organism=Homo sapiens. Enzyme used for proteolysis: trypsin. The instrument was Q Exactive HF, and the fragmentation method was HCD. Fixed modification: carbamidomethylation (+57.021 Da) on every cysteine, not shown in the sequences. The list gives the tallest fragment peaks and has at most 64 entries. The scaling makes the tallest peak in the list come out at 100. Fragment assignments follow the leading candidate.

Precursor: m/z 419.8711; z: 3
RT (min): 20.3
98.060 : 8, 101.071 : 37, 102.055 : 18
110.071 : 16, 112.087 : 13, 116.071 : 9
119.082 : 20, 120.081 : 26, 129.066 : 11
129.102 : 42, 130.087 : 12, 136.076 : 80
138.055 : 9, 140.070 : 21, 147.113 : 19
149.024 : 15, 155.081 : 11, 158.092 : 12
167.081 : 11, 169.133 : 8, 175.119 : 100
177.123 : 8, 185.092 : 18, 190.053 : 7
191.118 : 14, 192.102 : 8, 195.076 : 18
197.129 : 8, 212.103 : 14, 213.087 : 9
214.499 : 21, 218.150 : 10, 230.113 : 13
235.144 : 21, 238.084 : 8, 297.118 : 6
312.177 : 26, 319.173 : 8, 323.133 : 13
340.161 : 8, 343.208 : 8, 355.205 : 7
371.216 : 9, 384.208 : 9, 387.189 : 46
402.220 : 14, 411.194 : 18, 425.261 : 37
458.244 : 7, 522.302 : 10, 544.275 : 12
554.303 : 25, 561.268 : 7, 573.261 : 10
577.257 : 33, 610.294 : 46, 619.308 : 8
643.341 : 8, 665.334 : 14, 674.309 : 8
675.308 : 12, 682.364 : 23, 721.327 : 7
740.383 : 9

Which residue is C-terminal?
Residue: arginine (R).

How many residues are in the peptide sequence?
A total of 10 residues.

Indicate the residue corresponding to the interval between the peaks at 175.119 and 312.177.
The separation is 137.058, consistent with histidine (H) at residue mass 137.059.

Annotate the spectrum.
175.12 [y1 +R] | 312.18 [y2 +H] | 425.26 [y3 +L] | 554.30 [y4 +E] | 682.36 [y5 +Q] | 230.11 [b2 +QT] | 158.09 [y1-NH3] | 665.33 [y5-NH3] | 212.10 [b2-H2O] | 213.09 [b2-NH3] | 340.16 [b3-H2O] | 411.19 [b4-H2O] | 101.07 [a1] | 102.06 [E immonium] | 110.07 [H immonium] | 112.09 [R-NH3 immonium]

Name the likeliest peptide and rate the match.
1. QTQAM(ox)QELHR, very strong, 99%

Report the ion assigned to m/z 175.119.
m/z: 175.119 | Ion: y1 | Description: the last residue (R), charge 1+

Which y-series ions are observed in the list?
y1, y2, y3, y4 and y5.

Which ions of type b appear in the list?
b2.

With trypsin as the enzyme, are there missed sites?
Count: 0.